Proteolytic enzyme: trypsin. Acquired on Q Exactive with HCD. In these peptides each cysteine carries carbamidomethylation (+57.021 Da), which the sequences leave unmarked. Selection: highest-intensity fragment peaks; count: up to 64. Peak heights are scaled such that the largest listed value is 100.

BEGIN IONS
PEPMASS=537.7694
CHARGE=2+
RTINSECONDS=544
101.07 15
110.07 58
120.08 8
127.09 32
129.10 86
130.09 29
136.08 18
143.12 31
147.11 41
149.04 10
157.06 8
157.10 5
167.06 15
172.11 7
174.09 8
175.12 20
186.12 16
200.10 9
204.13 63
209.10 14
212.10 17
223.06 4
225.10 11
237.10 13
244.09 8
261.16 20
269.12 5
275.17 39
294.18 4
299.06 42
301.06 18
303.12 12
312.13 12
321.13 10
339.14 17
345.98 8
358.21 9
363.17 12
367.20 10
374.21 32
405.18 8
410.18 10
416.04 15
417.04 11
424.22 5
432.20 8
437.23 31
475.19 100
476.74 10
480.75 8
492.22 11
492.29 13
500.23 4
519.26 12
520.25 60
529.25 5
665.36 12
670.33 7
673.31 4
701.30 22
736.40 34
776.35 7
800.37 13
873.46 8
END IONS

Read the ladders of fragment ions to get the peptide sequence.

Given a precursor m/z of 537.7694 and a charge of 2+, the neutral mass equals 1073.524 Da.

y series, read from the C-terminus, beginning at water plus a proton (19.018):
y1 147.11: +128.09 = K
y2 204.13: +57.02 = G
y3 275.17: +71.04 = A
y(n) 665.36: +390.19 = a gap (residues unknown)
y(n) 736.40: +71.04 = A
y(n) 873.46: +137.06 = H
From the last y ion up to MH+: 201.07 = perhaps N + S (order unknown)

Reading the b ions from the N-terminus, with a proton (1.007) as the start:
b(n) 339.14: +338.13 = a gap (residues unknown)
b(n) 410.18: +71.04 = A
b(n) 701.30: +291.12 = perhaps Q + Y (order unknown)
b(n) 800.37: +99.07 = V
The last b ion falls 256.15 short of MH+ minus water, which corresponds to perhaps K + Q (order unknown)

Putting the steps together: [201.07]HA[291.12]VAGK. This is not a full sequence.

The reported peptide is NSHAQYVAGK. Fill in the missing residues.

NS accounts for the 201.07 gap (calc. 201.075).
QY accounts for the 291.12 gap (calc. 291.122).
Total: 1073.525 Da calculated, 1073.524 Da from the precursor.

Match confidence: 99%
Peak labels: 147.11 y1, 204.13 y2, 275.17 y3, 665.36 y6, 736.40 y7, 873.46 y8, 437.23 y8 2+, 480.75 y9 2+, 339.14 b3, 410.18 b4, 701.30 b6, 800.37 b7, 129.10 y1-H2O, 130.09 y1-NH3, 186.12 y2-H2O, 321.13 b3-H2O, 174.09 a2, 673.31 a6, 529.25 precursor-NH3 2+, 363.17 AQY internal, 500.23 HAQY internal, 101.07 Q immonium, 110.07 H immonium, 136.08 Y immonium